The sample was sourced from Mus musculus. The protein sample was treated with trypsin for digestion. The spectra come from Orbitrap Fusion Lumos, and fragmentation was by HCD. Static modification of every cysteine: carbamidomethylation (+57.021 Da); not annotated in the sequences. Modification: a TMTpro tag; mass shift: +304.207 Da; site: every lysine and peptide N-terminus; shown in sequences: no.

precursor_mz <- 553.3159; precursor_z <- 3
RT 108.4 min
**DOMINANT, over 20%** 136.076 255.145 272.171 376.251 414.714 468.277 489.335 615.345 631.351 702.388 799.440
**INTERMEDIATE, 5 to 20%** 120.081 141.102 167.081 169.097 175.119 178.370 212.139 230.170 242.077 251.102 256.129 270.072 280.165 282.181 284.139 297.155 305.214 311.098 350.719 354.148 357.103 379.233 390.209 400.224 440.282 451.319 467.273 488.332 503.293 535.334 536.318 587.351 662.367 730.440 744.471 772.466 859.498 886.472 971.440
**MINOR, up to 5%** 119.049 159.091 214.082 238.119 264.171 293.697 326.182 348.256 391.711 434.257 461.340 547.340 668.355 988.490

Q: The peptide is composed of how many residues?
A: It has 12 residues.

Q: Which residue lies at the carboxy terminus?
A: It is arginine (R).

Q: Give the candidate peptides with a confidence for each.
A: ALPWSPAQINTR [0.99]

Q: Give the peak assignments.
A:
  175.12 y1+
  390.21 y3+
  503.29 y4+
  631.35 y5+
  702.39 y6+
  799.44 y7+
  400.22 y7++
  886.47 y8+
  376.25 b1+
  489.34 b2+
  772.47 b4+
  859.50 b5+
  391.71 y7-NH3++
  348.26 a1+
  461.34 a2+
  744.47 a4+
  238.12 internal SPA-H2O
  256.13 internal SPA
  297.16 internal PAQ
  159.09 W immonium
  305.21 whole tag

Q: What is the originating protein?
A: Pancreatic triacylglycerol lipase (Pnlip, Q6P8U6), residues 43 to 54 (other genes whose proteins hold it: 1).

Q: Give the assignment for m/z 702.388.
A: m/z 702.388: y6+, the last 6 residues (AQINTR), charge 1+.